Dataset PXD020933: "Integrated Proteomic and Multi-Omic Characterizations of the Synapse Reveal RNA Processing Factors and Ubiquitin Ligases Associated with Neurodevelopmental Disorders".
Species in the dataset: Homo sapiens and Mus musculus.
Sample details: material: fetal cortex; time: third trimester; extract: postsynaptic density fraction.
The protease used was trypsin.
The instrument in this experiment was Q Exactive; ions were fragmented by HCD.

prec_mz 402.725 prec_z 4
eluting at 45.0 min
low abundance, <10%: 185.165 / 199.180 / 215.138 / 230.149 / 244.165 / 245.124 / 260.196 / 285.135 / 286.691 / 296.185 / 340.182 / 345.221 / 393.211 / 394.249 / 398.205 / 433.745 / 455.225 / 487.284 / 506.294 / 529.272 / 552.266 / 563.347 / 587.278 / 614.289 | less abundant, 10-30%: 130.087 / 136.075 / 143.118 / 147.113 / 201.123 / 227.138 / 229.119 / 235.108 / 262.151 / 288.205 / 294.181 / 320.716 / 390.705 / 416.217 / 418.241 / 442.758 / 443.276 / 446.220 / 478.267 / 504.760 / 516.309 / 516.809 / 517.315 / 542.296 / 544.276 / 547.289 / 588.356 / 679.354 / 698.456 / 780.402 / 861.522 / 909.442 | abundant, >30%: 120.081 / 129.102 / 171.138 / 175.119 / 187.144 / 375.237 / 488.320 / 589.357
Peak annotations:
  147.11 y1
  294.18 y2
  542.30 y4
  679.35 y5
  340.18 y5(2+)
  780.40 y6
  390.71 y6(2+)
  909.44 y7
  455.23 y7(2+)
  504.76 y8(2+)
  487.28 b5
  129.10 y1-H2O
  130.09 y1-NH3
  446.22 y7-H2O(2+)
  120.08 imm F
Shortlist:
1. VKTTGIVETHFTFK, 99%
Calculated monoisotopic mass: 1606.8719 Da
Backbone bonds with an ion: 8 of 13
Residues whose order the peaks leave open: V1-G5, F11-T12